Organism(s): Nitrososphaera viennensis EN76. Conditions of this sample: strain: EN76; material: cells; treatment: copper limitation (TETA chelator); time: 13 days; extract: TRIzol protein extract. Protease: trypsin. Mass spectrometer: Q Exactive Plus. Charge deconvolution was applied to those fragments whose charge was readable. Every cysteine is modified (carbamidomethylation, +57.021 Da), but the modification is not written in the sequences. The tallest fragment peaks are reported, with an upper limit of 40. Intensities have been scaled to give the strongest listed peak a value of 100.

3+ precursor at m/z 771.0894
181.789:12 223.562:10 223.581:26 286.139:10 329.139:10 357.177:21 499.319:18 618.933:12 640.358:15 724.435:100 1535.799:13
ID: GIDAIGLFGEIAETTVPQPLAAK 0.60
Neutral mass: 2310.246 Da
Labelled peaks: y5+ = 499.319, y7+ +PQ = 724.435, b3+ +GID = 286.139, b4+ +A = 357.177, b7+ +IGL = 640.358